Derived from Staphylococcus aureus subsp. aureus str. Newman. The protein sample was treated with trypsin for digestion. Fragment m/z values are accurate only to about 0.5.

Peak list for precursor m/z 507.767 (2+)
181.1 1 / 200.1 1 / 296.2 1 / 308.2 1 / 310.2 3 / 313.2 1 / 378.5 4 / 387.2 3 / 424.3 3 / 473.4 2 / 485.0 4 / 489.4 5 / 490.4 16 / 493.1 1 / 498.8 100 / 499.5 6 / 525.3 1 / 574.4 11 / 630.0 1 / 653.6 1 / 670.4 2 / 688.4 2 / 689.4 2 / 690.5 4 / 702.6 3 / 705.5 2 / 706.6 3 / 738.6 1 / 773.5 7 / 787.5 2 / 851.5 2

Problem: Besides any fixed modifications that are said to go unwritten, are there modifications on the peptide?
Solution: No reportable modification.

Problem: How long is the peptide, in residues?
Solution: 8 residues in total.

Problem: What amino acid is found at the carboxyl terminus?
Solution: K = lysine.

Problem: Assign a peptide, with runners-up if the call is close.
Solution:
1) QIAQTYYK	99%

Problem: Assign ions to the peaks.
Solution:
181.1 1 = ? / 200.1 1 = ? / 296.2 1 = ? / 308.2 1 = ? / 310.2 3 = y2 / 313.2 1 = ? / 378.5 4 = ? / 387.2 3 = y6^2+ / 424.3 3 = b4-17 / 473.4 2 = ? / 485.0 4 = ? / 489.4 5 = ? / 490.4 16 = ? / 493.1 1 = ? / 498.8 100 = precursor-18^2+ / 499.5 6 = ? / 525.3 1 = ? / 574.4 11 = y4 / 630.0 1 = ? / 653.6 1 = ? / 670.4 2 = ? / 688.4 2 = b6-17 / 689.4 2 = ? / 690.5 4 = ? / 702.6 3 = y5 / 705.5 2 = b6 / 706.6 3 = ? / 738.6 1 = ? / 773.5 7 = y6 / 787.5 2 = ? / 851.5 2 = ?

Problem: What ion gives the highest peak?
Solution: The identity of the m/z 498.8 peak is precursor-18^2+: the whole peptide after loss of water.